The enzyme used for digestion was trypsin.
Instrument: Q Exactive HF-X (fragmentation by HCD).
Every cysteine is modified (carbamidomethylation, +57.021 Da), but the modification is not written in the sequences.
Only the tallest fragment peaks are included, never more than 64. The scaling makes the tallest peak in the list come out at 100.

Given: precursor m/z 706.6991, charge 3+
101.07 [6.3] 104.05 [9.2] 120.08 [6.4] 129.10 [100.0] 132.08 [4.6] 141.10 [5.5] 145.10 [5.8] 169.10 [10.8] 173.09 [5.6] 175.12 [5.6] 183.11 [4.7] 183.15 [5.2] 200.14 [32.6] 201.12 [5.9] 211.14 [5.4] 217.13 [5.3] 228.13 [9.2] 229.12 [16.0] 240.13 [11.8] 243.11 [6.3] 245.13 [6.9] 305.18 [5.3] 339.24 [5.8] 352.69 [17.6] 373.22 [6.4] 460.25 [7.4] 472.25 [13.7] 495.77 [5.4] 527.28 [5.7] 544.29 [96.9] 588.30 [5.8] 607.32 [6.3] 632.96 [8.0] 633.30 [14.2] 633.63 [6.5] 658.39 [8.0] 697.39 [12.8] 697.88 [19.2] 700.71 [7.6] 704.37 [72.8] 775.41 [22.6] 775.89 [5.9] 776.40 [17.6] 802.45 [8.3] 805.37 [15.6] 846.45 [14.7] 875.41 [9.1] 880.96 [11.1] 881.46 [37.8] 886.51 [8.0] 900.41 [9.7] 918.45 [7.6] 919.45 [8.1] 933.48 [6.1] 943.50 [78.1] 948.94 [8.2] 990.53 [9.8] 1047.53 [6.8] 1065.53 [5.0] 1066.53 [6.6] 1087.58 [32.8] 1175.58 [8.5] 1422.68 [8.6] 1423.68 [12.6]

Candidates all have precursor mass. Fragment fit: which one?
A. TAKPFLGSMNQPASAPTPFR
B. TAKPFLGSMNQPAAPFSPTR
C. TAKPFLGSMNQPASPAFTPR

B, namely TAKPFLGSMNQPAAPFSPTR.

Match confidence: 0.99
Peak annotations:
y1	175.12
y3	373.22
y4	460.25
y5	607.32
y6	704.37
y6^2	352.69
y7	775.41
y8	846.45
y9	943.50
y9^2	472.25
b2	173.09
b6	658.39
b8	802.45
b9	933.48
b10	1047.53
b11	1175.58
b11^2	588.30
y10-H2O^2	527.28
a2	145.10
internal PAA	240.13
immonium Q	101.07
immonium M	104.05
immonium F	120.08